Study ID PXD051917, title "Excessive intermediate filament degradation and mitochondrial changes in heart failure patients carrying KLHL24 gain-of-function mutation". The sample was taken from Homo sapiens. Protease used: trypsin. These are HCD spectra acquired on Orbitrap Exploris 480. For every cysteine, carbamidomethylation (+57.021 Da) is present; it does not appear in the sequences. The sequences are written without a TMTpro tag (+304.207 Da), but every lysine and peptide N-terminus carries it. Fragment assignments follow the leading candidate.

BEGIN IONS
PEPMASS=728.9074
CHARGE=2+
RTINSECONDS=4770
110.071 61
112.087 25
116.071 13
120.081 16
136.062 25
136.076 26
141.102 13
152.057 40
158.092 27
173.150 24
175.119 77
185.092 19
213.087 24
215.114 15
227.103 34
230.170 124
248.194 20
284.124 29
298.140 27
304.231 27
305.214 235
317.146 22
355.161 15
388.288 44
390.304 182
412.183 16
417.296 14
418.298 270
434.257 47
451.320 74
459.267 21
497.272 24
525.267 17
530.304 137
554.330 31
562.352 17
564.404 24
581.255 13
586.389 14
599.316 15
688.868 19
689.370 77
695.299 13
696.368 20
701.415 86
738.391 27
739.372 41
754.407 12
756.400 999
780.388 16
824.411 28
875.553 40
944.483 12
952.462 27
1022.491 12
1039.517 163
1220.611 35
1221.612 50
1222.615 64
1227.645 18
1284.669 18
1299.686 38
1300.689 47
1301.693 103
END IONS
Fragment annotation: {"y_1 +R": 175.12, "y_5": 459.27, "y_6 +A": 530.30, "y_8 +PE": 756.40, "y_11 +PAD": 1039.52, "b_1 +I": 418.30, "b_3 +PA": 586.39, "b_4 +D": 701.42, "y_1-NH3": 158.09, "y_2-NH3": 215.11, "y_8-H2O": 738.39, "y_8-NH3": 739.37, "y_11-NH3": 1022.49, "a_1": 390.30, "int DP-CO": 185.09, "int DP": 213.09, "int PE": 227.10, "int PAD": 284.12, "int PEA": 298.14, "int PEAG": 355.16, "int PEAGG": 412.18, "int PEAGGI": 525.27, "int PADPEA": 581.26, "R-NH3 immonium": 112.09, "tag ion": 305.21}
Peptide: IPADPEAGGIGR
Confidence: 99%
Mods: only the fixed ones
Chemical formula: C57[13C]7H106N16[15N]2O20
Precursor mass error: -0.3 ppm
Bonds covered: 6 of 11
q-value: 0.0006
Source protein: DDB1- and CUL4-associated factor 5 (DCAF5, Q96JK2)
Protein's organism: Homo sapiens
Neutral mass: 1455.800 Da
Order not fixed by the main ion series: P2-A3, P5-E6, G8-G11